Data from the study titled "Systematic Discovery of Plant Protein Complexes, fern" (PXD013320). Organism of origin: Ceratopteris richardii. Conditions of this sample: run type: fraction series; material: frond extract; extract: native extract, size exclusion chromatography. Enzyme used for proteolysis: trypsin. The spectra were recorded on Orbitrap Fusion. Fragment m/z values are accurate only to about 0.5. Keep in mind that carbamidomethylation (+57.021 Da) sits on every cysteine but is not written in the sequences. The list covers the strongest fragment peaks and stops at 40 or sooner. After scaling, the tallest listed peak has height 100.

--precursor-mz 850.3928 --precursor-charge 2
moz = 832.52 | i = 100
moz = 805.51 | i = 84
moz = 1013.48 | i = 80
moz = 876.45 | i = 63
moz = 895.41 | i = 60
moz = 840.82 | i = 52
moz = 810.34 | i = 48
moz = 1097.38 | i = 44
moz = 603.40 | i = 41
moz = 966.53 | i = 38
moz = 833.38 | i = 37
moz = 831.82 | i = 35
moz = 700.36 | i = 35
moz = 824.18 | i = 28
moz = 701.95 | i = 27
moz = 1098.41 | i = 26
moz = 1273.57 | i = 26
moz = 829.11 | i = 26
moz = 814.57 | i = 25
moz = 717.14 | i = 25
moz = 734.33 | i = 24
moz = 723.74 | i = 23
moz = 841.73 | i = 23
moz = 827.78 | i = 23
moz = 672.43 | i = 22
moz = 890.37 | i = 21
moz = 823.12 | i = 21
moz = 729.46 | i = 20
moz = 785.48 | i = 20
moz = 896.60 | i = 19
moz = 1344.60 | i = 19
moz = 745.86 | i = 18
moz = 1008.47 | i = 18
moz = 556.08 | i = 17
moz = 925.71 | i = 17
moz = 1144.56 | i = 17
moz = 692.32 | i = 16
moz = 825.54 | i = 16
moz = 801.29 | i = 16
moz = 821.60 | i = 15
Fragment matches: 556.08 (b(5)); 603.40 (y(5)); 729.46 (y(13)++); 734.33 (y(6)); 805.51 (y(7)); 824.18 (b(7)); 876.45 (y(8)); 895.41 (b(8)); 896.60 (b(8) 13C); 966.53 (b(9)); 1013.48 (y(9)); 1097.38 (b(10)); 1098.41 (b(10) 13C); 1144.56 (y(10)); 1273.57 (y(11)); 1344.60 (y(12))
Possible identities:
1) [Acetyl]-AELAEMHAAMPTTER - 99%
Calculated mass: 1698.7705 Da; Mass error: +0.3 ppm; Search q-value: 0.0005; From protein: Actin-interacting protein 1-2 (KP509_03G102300, A0A8T2V6Q8); Position in protein: 2-16; Protein's organism: Ceratopteris richardii; Precursor neutral mass: 1698.771 Da; Order not fixed by the main ion series: A1-E2, P11-R15